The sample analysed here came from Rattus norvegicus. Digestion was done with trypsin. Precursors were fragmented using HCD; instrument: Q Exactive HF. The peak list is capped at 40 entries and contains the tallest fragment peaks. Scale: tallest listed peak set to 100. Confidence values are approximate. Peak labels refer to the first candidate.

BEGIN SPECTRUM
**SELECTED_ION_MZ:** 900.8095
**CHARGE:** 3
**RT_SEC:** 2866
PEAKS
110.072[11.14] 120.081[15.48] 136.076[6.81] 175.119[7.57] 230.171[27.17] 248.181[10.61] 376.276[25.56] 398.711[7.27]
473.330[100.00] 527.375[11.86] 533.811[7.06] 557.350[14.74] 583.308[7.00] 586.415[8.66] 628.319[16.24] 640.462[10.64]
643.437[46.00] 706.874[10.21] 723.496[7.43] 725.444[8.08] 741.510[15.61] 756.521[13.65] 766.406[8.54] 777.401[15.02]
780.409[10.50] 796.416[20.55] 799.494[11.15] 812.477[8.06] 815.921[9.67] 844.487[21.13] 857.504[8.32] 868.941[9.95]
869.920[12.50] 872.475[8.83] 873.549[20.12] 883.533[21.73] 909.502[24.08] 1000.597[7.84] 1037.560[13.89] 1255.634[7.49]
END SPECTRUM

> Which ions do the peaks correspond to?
[(376.276, "y(1)"), (473.330, "y(2)"), (586.415, "y(3)"), (643.437, "y(4)"), (756.521, "y(5)"), (1000.597, "y(7)"), (583.308, "b(3)"), (796.416, "b(5)"), (398.711, "b(5)++"), (909.502, "b(6)"), (1037.560, "b(7)"), (1255.634, "b(8)"), (628.319, "b(8)++"), (777.401, "b(11)++"), (110.072, "Imm-H"), (230.171, "tag ion")]

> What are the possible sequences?
(tmt)-HTDNVIQW(diox)LNAM(ox)DEIGLPK(tmt)
Match probability: 0.90

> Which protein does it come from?
IQ motif containing GTPase activating protein 1 (Iqgap1, A0A8I6AJK7), residues 231 to 249.